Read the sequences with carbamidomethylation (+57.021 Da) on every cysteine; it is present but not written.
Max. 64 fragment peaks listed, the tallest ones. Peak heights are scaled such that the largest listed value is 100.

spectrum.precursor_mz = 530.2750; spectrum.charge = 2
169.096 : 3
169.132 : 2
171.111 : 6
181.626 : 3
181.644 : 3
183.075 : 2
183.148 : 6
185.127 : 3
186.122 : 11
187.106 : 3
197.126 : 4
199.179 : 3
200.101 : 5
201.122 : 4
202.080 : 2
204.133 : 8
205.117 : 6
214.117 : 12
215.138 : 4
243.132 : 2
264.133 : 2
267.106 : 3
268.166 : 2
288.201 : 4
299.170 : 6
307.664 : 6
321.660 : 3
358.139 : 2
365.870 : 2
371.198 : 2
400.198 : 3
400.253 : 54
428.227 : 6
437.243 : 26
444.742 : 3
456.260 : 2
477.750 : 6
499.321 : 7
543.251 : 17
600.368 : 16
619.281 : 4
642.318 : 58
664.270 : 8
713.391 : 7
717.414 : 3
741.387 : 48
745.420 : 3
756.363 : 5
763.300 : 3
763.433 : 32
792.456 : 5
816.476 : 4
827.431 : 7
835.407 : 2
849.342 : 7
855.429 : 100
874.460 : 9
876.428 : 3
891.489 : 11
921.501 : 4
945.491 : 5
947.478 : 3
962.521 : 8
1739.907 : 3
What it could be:
- GRVDDVVNVS (99%)
Mods: none | Molecular formula: C43H74N14O17 | Calculated monoisotopic mass: 1058.5356 Da | Matched intensity: 47% | Cleavages seen: 6 of 9 | Precursor neutral mass: 1058.535 Da | Cleavage: one end was not made by the enzyme | Residues the ladder does not order: G1-D4
Peak identities: 855.429 b(8), 642.318 b(6), 741.387 b(7), 543.251 b(5), 214.117 internal VN, 186.122 internal VN-CO, 713.391 a(7), 827.431 a(8), 205.117 y(2), 428.227 b(4), 477.750 b(9)++, 187.106 y(2)-H2O, 321.660 b(6)++, 371.198 b(7)++

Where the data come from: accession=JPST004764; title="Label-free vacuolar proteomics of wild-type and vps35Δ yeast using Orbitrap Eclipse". Material from Saccharomyces cerevisiae was analysed. The sample: strain: BY4741; material: isolated vacuoles; genotype: vps35 deletion; time: stationary phase. Digestion enzyme: trypsin. Spectra from Orbitrap Eclipse, fragmentation method HCD.